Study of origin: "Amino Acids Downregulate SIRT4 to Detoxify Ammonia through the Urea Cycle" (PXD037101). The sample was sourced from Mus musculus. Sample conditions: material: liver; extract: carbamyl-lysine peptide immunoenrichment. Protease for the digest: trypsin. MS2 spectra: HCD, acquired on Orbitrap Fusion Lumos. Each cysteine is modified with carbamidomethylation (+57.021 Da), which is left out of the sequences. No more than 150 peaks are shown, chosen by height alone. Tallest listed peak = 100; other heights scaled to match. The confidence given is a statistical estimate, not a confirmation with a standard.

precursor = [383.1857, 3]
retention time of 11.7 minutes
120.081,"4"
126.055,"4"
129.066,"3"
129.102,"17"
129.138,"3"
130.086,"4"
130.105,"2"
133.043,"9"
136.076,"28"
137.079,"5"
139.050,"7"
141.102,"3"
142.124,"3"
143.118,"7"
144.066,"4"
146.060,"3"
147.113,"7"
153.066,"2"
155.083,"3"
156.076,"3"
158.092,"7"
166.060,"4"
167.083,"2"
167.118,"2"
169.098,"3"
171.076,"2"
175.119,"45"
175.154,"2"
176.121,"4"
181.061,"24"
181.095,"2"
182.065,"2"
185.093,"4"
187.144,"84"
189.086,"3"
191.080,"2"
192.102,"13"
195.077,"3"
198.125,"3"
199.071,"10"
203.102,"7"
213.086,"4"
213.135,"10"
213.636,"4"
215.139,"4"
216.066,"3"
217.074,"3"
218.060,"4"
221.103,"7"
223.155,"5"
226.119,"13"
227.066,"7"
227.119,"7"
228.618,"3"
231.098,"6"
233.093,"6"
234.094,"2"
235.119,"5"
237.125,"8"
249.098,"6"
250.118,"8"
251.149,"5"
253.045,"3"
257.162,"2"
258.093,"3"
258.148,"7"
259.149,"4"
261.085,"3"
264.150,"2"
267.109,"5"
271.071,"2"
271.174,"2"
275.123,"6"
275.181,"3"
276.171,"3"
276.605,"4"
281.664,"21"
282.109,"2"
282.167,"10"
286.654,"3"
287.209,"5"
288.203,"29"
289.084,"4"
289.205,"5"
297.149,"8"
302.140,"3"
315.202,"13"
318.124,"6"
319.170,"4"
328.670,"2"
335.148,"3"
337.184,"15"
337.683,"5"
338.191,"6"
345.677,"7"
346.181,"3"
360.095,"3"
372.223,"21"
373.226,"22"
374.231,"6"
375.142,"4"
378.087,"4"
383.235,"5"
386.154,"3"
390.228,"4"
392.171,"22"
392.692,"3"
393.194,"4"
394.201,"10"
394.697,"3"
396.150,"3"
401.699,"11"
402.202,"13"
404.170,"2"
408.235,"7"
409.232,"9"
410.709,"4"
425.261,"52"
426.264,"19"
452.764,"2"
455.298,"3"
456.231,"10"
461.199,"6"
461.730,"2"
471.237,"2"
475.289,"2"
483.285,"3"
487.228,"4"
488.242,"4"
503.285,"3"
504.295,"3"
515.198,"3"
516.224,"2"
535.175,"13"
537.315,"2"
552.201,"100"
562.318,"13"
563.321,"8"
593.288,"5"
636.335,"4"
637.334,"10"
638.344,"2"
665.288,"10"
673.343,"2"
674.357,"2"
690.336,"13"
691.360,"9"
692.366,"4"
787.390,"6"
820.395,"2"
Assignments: 175.119 -> y1, 425.261 -> y3, 213.135 -> y3++, 562.318 -> y4, 281.664 -> y4++, 515.198 -> b4, 158.092 -> y1-NH3, 408.235 -> y3-NH3, 213.086 -> b2-CH4SO, 249.098 -> b4-H2O++, 176.121 -> y1 iso1, 213.636 -> y3++ iso1, 282.167 -> y4++ iso1, 426.264 -> y3 iso1, 563.321 -> y4 iso1
Ranking:
  M[Oxidation]ETHAHLHR [likely]